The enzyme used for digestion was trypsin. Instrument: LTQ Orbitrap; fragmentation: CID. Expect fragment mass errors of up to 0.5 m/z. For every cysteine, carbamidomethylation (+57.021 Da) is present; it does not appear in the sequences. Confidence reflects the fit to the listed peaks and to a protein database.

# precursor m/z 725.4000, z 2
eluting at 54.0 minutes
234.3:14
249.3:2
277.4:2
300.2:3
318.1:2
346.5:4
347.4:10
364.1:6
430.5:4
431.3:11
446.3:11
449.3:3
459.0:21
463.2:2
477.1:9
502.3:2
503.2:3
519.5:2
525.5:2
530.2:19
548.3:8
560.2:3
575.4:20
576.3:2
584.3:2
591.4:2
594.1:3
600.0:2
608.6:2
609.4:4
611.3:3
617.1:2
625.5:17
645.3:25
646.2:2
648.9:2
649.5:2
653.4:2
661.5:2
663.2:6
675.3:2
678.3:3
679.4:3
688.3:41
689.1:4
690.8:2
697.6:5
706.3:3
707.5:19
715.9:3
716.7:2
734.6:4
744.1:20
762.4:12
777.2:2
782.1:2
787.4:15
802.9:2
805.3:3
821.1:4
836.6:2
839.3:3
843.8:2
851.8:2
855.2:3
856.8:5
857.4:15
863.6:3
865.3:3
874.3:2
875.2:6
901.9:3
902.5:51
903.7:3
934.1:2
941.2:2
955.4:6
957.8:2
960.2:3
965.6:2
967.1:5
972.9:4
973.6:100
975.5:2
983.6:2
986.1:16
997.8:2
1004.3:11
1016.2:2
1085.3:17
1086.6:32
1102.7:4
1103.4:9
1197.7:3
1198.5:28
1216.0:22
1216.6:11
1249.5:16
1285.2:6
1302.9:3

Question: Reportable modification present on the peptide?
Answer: No, nothing to report.

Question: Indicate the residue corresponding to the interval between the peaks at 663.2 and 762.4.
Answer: Gap 99.2: valine (V), residue mass 99.1.

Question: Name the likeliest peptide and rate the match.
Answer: EAYIADVIEVLSK
Confidence in the match: 99%

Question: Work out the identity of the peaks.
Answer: 234.3 [y2]; 347.4 [y3]; 364.1 [b3]; 446.3 [y4]; 449.3 [a4]; 477.1 [b4]; 530.2 [b5-H2O]; 548.3 [b5]; 575.4 [y5]; 576.3 [y5 isotope]; 625.5 [y11^2+]; 645.3 [b6-H2O]; 646.2 [b6-H2O isotope]; 663.2 [b6]; 688.3 [y6]; 762.4 [b7]; 787.4 [y7]; 857.4 [b8-H2O]; 902.5 [y8]; 903.7 [y8 isotope]; 973.6 [y9]; 1004.3 [b9]; 1086.6 [y10]; 1103.4 [b10]; 1198.5 [b11-H2O]; 1216.6 [b11]; 1249.5 [y11]

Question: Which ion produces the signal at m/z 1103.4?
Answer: m/z 1103.4 = b10; the first 10 residues (EAYIADVIEV), charge 1+.

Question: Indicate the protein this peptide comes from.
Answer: GTP diphosphokinase (relA_2, A0A1F2PH84, Acetobacterium wieringae), residues 216 to 228 (not unique: other genes encoding it, 1).

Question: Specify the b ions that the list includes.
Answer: b3, b4, b5, b6, b7, b9, b10 and b11.